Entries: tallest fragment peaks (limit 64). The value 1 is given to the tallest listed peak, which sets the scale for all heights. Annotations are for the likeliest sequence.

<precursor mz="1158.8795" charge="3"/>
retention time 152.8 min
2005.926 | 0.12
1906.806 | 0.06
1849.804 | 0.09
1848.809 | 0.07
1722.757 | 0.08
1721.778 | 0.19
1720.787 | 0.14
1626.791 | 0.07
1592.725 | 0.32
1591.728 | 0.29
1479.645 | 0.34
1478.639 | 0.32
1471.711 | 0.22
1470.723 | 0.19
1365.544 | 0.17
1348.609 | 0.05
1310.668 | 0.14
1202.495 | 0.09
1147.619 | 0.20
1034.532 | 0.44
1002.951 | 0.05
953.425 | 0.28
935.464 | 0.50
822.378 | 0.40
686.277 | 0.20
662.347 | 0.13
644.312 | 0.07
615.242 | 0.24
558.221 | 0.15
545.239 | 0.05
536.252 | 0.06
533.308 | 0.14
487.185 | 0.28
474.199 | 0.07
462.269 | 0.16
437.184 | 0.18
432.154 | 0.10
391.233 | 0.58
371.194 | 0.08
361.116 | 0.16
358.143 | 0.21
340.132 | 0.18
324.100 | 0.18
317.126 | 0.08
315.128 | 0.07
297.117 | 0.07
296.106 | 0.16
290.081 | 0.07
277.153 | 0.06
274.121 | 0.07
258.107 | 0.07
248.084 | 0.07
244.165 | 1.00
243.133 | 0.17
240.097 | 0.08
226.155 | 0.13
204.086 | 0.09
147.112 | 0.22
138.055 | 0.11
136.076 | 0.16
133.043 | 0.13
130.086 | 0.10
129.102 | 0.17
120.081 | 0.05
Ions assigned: F immonium 120.081, y1-18 129.102, y1-17 130.086, C(cam) immonium 133.043, Y immonium 136.076, y1 147.112, y2-18 226.155, int. EQ-18 240.097, int. LE 243.133, y2 244.165, int. EQ 258.107, int. LC(cam) 274.121, int. YI 277.153, int. C(cam)E 290.081, int. C(cam)Y-28 296.106, int. EQG-18 297.117, int. EQG 315.128, int. GVC(cam) 317.126, int. C(cam)Y 324.100, b3-18 340.132, b3 358.143, int. C(cam)EA 361.116, int. IEQ 371.194, y3 391.233, int. C(cam)EAA 432.154, int. C(cam)YL 437.184, y4 462.269, int. LC(cam)EA 474.199, b4 487.185, y5 533.308, int. VC(cam)YL 536.252, b5 558.221, b6 615.242, y6 662.347, b7 686.277, y7 822.378, y8 935.464, b17(2+) 953.425, b18(2+) 1002.951, y9 1034.532, y10 1147.619, b11 1202.495, y11 1310.668, b12 1365.544, y12 1470.723, b13 1478.639, b13 isotope 1479.645, b14 1591.728, b14 isotope 1592.725, y14 1626.791, b15 1720.787, b15 isotope 1721.778, b16 1848.809, b16 isotope 1849.804
Best hit: C(pyrocam)TLEAGAMTFHYIIEQGVC(cam)YLVLC(cam)EAAFPK [70%]

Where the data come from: The sample originates from Mus musculus. Conditions of this sample: genotype: wild type; material: lung; extract: integral membrane fraction (carbonate-extracted); time: adult. Digestion enzyme: trypsin.